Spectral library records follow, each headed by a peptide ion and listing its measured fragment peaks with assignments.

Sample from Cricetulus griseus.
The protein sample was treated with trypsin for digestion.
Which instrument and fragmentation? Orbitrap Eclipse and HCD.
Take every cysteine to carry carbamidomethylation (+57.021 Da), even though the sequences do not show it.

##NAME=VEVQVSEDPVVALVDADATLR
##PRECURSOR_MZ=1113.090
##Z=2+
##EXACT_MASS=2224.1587
#ProductMz | RA | ion
1339.759 | 100 | y13
1671.863 | 75 | y16 13C
1670.859 | 58 | y16
1044.569 | 52 | y10
229.118 | 46 | b2
456.246 | 43 | b4
1454.785 | 37 | y14
228.134 | 34 | int(VQ)
761.380 | 27 | y7
460.288 | 25 | y4
1143.637 | 23 | y11
555.315 | 23 | b5
646.353 | 23 | y6
328.187 | 22 | b3
973.532 | 22 | y9
860.449 | 21 | y8
1769.924 | 20 | y17
1222.607 | 20 | 
357.177 | 16 | int(EVQ)
175.119 | 16 | y1
1583.829 | 16 | y15
327.203 | 13 | int(VQV)
181.622 | 13 | 
916.448 | 11 | 
1321.677 | 10 | 
201.124 | 10 | a2
339.167 | 9 | int(EVQ-18)
277.155 | 8 | 
886.418 | 8 | b8
559.238 | 8 | 
345.214 | 8 | 
1109.523 | 7 | 
915.945 | 7 | 
181.632 | 6 | 
575.316 | 6 | y5
427.183 | 6 | 
211.108 | 6 | b2-18
200.139 | 5 | int(VQ-28)
527.319 | 5 | a5
438.236 | 5 | b4-18
Conf.: 0.99

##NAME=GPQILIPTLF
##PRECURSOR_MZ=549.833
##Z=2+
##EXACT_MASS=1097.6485
#ProductMz | RA | ion
477.271 | 100 | y4
622.393 | 98 | b6
509.309 | 85 | b5
166.086 | 68 | y1
120.081 | 51 | F immonium
396.225 | 50 | b4
201.124 | 46 | 
279.171 | 44 | y2
294.182 | 39 | int(IPT-18)
561.300 | 38 | 
481.314 | 32 | a5
229.119 | 31 | 
283.141 | 30 | b3
199.108 | 30 | int(PT)
594.399 | 29 | a6
181.097 | 29 | int(PT-18)
590.356 | 29 | y5
820.493 | 28 | b8
312.192 | 26 | int(IPT)
674.383 | 25 | 
175.119 | 24 | 
181.630 | 22 | 
460.253 | 21 | 
215.139 | 21 | int(TL)
347.168 | 21 | 
464.287 | 20 | 
181.620 | 18 | 
368.230 | 18 | a4
492.282 | 17 | b5-17
802.482 | 17 | b8-18
226.119 | 16 | int(PQ)
187.144 | 15 | int(TL-28)
707.408 | 15 | 
577.372 | 14 | 
931.520 | 13 | 
605.368 | 12 | b6-17
339.203 | 11 | int(PQI)
844.487 | 11 | 
459.261 | 10 | y4-18
171.113 | 8 | int(PT-28)
Conf.: 0.99

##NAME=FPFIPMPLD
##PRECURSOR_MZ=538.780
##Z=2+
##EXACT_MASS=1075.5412
#ProductMz | RA | ion
733.376 | 100 | b6
133.086 | 72 | 
181.621 | 61 | 
181.631 | 55 | 
175.119 | 45 | 
301.060 | 43 | 
211.144 | 39 | 
177.112 | 34 | 
299.062 | 34 | 
120.081 | 33 | F immonium
344.182 | 32 | y3
417.036 | 27 | 
123.081 | 24 | 
122.081 | 24 | 
183.149 | 23 | 
124.081 | 21 | 
136.076 | 18 | 
418.033 | 18 | 
751.356 | 17 | 
167.056 | 16 | 
415.718 | 16 | 
155.099 | 15 | 
505.279 | 15 | b4
602.339 | 15 | b5
505.107 | 15 | 
295.151 | 14 | 
221.129 | 14 | 
245.128 | 14 | b2
479.226 | 14 | 
427.758 | 14 | 
392.199 | 14 | b3
134.045 | 13 | y1
354.151 | 12 | 
324.228 | 12 | 
458.332 | 12 | 
201.124 | 12 | 
129.103 | 12 | 
328.045 | 11 | 
442.936 | 11 | 
415.918 | 11 | 
Conf.: 0.98